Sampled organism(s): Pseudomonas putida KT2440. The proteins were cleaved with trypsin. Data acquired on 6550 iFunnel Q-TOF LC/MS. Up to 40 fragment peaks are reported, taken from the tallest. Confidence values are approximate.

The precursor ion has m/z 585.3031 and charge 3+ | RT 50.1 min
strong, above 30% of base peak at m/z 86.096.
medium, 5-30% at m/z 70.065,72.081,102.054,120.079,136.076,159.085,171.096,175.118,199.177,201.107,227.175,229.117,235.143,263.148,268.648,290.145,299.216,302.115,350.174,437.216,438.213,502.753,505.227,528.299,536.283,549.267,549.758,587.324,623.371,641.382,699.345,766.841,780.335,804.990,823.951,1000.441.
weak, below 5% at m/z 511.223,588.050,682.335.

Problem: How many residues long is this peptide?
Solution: Number of residues: 15.

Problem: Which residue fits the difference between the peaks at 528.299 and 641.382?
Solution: A gap of 113.083 fits leucine or isoleucine (L/I), residue mass 113.084.

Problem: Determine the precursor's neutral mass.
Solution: Take the m/z, subtract 1.00728, multiply what remains by 3, and you get 1752.887 Da.

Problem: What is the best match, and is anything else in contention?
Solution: LLAETLLDGEYVFDR
Estimated confidence: 99%

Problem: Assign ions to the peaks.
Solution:
- 72.081: imm V
- 86.096: imm L/I
- 102.054: imm E
- 120.079: imm F
- 136.076: imm Y
- 175.118: y1
- 199.177: a2
- 227.175: b2
- 229.117: int(LD)
- 268.648: y4^2
- 290.145: y2
- 350.174: y5^2
- 437.216: y3
- 528.299: b5
- 536.283: y4
- 623.371: b6-H2O
- 641.382: b6
- 699.345: y5
- 1000.441: y8

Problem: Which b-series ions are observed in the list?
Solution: b2, b5 and b6.

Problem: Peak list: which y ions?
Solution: y1, y2, y3, y4, y5 and y8.

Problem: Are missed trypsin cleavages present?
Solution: Count: 0.

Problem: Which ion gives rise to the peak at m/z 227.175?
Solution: The peak at m/z 227.175 is assigned to b2, which represents the first 2 residues (LL), charge 1+.